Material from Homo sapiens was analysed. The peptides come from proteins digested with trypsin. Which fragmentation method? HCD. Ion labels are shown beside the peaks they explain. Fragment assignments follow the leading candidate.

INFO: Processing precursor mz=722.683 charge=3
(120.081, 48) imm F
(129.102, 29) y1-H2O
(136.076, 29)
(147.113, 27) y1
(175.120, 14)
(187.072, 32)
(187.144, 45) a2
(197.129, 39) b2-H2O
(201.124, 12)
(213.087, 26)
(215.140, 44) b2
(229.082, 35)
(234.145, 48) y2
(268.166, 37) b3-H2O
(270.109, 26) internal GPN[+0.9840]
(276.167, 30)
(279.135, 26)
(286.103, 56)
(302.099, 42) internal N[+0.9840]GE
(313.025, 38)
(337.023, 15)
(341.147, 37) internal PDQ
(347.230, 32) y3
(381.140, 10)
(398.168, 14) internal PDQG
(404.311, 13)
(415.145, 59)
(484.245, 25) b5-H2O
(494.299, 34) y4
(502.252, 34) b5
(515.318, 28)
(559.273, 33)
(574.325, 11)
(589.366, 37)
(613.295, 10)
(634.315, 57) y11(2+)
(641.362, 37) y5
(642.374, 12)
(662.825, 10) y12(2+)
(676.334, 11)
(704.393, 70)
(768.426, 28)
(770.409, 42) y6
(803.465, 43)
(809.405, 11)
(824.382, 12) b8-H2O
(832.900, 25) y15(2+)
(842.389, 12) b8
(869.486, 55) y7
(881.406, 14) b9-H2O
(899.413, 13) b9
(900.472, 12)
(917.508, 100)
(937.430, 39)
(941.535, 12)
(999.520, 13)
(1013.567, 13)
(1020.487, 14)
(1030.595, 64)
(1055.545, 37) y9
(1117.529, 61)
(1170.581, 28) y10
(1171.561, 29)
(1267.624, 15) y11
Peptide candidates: {"LTATDPDQGPN[+0.9840]GEVEFFLSK": 0.99}
Modified residues: deamidation on N11; Formula: C96H144N22O35; Share of listed intensity explained: 47%; Bonds covered: 13 of 19; Protein match: Protocadherin-12 (PCDH12, Q9NPG4); Protein positions: 266-285; Species: Homo sapiens; Neutral mass: 2165.027 Da; Order not shown by the fragments: L1-T2, A3-D5, P6-Q8, G12-E13